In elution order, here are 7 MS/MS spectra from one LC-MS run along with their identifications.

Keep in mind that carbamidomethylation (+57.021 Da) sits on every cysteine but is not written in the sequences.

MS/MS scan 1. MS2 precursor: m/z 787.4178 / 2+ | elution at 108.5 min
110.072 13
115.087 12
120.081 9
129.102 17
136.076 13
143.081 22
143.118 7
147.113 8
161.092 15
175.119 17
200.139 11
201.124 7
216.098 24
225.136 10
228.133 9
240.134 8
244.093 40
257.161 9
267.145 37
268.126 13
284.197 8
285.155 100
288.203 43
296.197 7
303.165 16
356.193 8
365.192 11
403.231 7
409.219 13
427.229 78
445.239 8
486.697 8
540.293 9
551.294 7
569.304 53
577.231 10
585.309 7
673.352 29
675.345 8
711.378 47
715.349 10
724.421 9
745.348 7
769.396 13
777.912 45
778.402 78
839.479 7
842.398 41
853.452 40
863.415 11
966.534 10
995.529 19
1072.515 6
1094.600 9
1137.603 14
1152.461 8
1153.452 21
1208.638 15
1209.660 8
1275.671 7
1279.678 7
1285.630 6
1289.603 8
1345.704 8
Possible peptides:
1. QVHNQLEALHDLR with an M+1 precursor | 99%
Molecular formula: C67H109N23O21
Stretches of unproven order: Q1-V2, A8-L9
Fragment ions: 427.229: y7(2+), 778.402: p-17(2+), 777.912: p-18(2+), 288.203: y2, 853.452: y7, 673.352: y11(2+), 175.119: y1, 1208.638: y10, 110.072: H immonium, 365.192: b3, 200.139: a2, 966.534: y8, 1094.600: y9, 540.293: y4, 724.421: y6, 228.133: b2, 1345.704: y11, 356.193: internal-NQL, 403.231: y3, 1285.630: b11

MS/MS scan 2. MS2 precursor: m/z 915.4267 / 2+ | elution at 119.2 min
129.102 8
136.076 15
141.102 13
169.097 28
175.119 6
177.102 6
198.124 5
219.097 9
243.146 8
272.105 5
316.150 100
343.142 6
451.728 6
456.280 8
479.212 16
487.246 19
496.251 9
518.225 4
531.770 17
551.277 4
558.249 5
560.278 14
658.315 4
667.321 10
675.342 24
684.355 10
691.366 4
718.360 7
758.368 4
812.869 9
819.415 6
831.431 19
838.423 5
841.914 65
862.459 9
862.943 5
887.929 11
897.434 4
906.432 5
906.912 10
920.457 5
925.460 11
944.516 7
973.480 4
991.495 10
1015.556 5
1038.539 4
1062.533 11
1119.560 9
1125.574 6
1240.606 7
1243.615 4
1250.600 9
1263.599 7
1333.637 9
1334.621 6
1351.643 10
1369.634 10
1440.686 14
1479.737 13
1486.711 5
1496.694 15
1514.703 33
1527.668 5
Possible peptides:
1. HPQVNAATTAAGMTYPAE | 99%
Molecular formula: C78H120N22O27S
Stretches of unproven order: H1-A7, A17-E18
Fragment ions: 316.150: y3, 1514.703: b15, 169.097: internal-PA, 487.246: b10-18(2+), 531.770: b11(2+), 479.212: y4, 1496.694: b15-18, 136.076: Y immonium, 560.278: b12(2+), 141.102: internal-PA-28, 1062.533: b11, 1351.643: b14, 667.321: b14-18(2+), 906.912: p-17(2+), 991.495: b10, 1250.600: b13, 219.097: y2, 1333.637: b14-18, 496.251: b10(2+), 1119.560: b12, 718.360: b7, 819.415: b8, 1334.621: b14-17, 451.728: b9-18(2+), 906.432: p-18(2+), 920.457: b9, 1486.711: a15, 551.277: b12-18(2+), 973.480: b10-18

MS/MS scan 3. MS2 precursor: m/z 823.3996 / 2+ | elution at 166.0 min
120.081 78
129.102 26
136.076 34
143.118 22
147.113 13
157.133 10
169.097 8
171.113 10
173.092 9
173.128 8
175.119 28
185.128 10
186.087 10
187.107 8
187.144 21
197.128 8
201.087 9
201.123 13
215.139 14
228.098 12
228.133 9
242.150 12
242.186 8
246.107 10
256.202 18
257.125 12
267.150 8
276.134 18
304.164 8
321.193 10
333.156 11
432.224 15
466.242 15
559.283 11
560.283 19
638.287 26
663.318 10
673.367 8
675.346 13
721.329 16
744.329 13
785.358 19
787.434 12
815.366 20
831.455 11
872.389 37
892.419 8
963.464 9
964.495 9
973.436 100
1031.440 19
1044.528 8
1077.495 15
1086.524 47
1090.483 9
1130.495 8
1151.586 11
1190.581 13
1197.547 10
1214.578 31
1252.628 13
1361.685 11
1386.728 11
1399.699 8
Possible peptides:
1. VGFQQITSFGDYQR | 99%
Molecular formula: C74H108N20O23
Stretches of unproven order: V1-F3, G10-D11, Y12-Q13
Fragment ions: 973.436: y8, 120.081: F immonium, 1086.524: y9, 872.389: y7, 136.076: Y immonium, 1214.578: y10, 175.119: y1, 638.287: y5, 129.102: a2, 187.144: internal-IT-28, 560.283: b5, 785.358: y6, 276.134: internal-FQ, 432.224: b4, 466.242: y3, 215.139: internal-IT, 242.150: internal-QI, 257.125: internal-QQ, 333.156: internal-GFQ, 1197.547: y10-17, 673.367: b6, 304.164: b3, 197.128: internal-IT-18

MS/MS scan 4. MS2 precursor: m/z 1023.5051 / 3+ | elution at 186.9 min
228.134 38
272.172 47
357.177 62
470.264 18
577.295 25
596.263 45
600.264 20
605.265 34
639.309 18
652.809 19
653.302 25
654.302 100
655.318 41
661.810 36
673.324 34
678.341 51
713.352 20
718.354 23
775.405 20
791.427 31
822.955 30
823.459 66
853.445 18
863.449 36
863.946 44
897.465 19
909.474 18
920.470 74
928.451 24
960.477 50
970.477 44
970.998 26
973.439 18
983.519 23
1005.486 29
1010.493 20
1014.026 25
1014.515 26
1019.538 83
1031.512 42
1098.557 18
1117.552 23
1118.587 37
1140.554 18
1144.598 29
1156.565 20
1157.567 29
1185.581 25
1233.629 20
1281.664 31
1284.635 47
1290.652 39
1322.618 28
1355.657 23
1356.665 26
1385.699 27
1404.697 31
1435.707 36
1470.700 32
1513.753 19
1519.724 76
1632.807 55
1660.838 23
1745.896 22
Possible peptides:
1. TGHAMGVPENNTLIIDNGDVVELTSDSIR with an M+1 precursor | 99%
Molecular formula: C128H211N37O48S
Stretches of unproven order: T1-G2, H3-V7, P8-T12, D19-V20, S25-R29
Fragment ions: 654.302: b7, 1019.538: y9, 1519.724: y14, 920.470: y8, 1632.807: y15, 678.341: y6, 596.263: b12-18(2+), 970.477: y27(3+), 1290.652: y12, 1435.707: b14, 661.810: b13(2+), 605.265: b12(2+), 791.427: y7, 1404.697: y13, 1322.618: b13, 577.295: y5, 653.302: b13-17(2+), 718.354: b14(2+), 1745.896: y16, 1233.629: y11, 652.809: b13-18(2+)

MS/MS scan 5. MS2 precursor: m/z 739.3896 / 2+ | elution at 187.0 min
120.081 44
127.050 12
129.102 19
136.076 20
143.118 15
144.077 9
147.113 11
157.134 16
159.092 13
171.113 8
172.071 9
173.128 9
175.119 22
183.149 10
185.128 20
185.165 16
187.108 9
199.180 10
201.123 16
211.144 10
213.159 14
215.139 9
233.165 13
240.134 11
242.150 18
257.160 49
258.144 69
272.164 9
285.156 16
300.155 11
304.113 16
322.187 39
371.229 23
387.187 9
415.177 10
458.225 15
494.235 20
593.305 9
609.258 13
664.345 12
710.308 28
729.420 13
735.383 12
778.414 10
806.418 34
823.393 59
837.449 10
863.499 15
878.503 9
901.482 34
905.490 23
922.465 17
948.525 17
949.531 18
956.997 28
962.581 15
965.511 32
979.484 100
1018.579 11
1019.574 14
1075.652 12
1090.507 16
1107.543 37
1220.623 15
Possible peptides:
1. SGILQGVLTDGDFR | 99%
Molecular formula: C64H104N18O22
Stretches of unproven order: S1-I3, G11-D12
Fragment ions: 979.484: y9, 258.144: b3, 823.393: y7, 120.081: F immonium, 322.187: y2, 1107.543: y10, 710.308: y6, 371.229: b4, 175.119: y1, 494.235: y4, 242.150: internal-LQ, 922.465: y8, 185.165: internal-VL-28, 285.156: internal-QGV, 1090.507: y10-17, 1220.623: y11, 143.118: internal-GI-28, 213.159: internal-VL, 609.258: y5, 127.050: b2-18, 240.134: b3-18, 387.187: internal-LTDG, 215.139: internal-LT, 171.113: internal-GI

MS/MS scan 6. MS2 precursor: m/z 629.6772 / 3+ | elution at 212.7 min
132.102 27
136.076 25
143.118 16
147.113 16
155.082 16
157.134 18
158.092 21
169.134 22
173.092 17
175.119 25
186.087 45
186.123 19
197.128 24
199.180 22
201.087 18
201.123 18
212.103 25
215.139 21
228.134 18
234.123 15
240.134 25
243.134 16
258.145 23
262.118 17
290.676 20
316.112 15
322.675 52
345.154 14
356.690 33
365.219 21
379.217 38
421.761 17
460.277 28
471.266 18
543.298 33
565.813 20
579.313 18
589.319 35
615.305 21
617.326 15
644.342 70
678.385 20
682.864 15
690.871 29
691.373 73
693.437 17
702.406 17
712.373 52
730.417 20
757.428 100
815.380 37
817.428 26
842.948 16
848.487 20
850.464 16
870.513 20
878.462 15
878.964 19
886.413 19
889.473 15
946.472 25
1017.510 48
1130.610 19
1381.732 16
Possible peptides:
1. TGKPLM(+15.99)IIAEDIEKEAL | 90%
2. TGKP(+15.99)LMIIAEDIEKEAL | 5%
Same sequence; the site is what is uncertain.
Molecular formula: C83H143N19O28S
Stretches of unproven order: T1-M6, K14-E15
Fragment ions for the leading candidate: 757.428: b7, 644.342: b6, 322.675: b6(2+), 1017.510: y9, 379.217: b7(2+), 589.319: y5, 460.277: y4, 132.102: y1, 817.428: y7, 946.472: y8, 870.513: b8, 878.964: b16(2+)+i, 471.266: internal-PLM(+15.99)I, 702.406: y6, 842.948: b15(2+), 878.462: b16(2+), 316.112: internal-AED

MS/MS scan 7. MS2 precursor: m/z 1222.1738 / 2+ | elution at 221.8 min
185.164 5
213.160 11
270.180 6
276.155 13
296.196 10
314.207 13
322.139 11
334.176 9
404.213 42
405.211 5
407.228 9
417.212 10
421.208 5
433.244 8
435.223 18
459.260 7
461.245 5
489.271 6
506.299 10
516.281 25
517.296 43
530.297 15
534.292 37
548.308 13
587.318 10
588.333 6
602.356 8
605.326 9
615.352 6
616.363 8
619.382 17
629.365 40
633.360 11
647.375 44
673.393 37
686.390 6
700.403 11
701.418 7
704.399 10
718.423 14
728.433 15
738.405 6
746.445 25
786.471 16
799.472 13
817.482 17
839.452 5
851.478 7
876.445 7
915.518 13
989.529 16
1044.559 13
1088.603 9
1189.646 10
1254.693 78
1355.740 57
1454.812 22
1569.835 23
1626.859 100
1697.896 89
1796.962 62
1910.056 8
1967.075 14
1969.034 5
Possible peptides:
1. LVTYGIVAGDVTPIEEIGVIGAKE | 99%
Molecular formula: C111H183N25O36
Stretches of unproven order: L1-V2, P13-I14, G21-A22, K23-E24
Fragment ions: 1626.859: y16, 1697.896: y17, 1254.693: y12, 1796.962: y18, 1355.740: y13, 647.375: b6, 517.296: y5, 404.213: y4, 629.365: b6-18, 673.393: y7, 534.292: b5, 516.281: b5-18, 746.445: b7, 1569.835: y15, 1454.812: y14, 435.223: internal-TYGI, 619.382: a6, 817.482: b8, 989.529: b10, 786.471: y8, 728.433: b7-18, 1967.075: y20, 276.155: y2, 314.207: b3, 1044.559: y10, 799.472: b8-18, 915.518: y9, 322.139: internal-TYG, 213.160: b2, 296.196: b3-18, 506.299: a5, 1189.646: b12, 334.176: internal-YGI, 1088.603: b11, 616.363: y6, 1910.056: y19, 433.244: internal-YGIV, 459.260: b4-18, 270.180: internal-GIV, 185.164: a2, 421.208: internal-VTYG

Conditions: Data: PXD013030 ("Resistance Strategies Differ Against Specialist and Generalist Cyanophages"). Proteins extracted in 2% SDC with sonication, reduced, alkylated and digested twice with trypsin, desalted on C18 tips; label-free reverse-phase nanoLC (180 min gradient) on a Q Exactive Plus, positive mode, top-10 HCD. Peptides were produced with trypsin as the protease. Precursor fragmentation: HCD.